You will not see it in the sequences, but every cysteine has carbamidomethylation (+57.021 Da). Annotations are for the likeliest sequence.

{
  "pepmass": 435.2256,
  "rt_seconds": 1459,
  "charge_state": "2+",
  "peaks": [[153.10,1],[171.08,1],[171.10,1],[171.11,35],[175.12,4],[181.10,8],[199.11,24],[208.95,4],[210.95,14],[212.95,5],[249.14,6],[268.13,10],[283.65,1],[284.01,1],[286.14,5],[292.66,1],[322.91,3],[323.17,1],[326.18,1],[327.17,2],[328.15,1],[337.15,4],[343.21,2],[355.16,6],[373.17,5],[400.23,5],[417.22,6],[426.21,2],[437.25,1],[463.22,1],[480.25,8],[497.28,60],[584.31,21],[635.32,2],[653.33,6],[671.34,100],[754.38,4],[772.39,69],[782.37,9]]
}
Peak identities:
ion	m/z
y1	175.12
y3	343.21
y4	400.23
y5	497.28
y5^2	249.14
y6	584.31
y6^2	292.66
y7	671.34
y8	772.39
b2	199.11
b3	286.14
b4	373.17
y3-NH3	326.18
y5-NH3	480.25
y6-H2O^2	283.65
y7-H2O	653.33
y7-H2O^2	327.17
y8-H2O	754.38
b2-H2O	181.10
b3-H2O	268.13
b4-H2O	355.16
a2	171.11
internal-PGPA	323.17
Best hit: PTSSPGPAR
Posterior probability: 99%
Also possible: none found
Chemical formula: C36H60N12O13
Error: -4.2 ppm
Matched intensity: 87%
Protein: Tetratricopeptide repeat protein 9B (TTC9B, Q8N6N2)
Residues: 113-121
Taxon: Homo sapiens
Precursor neutral mass: 868.437 Da
Order taken from the database: P7-A8

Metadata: Species sampled: Homo sapiens. Fragmented by HCD.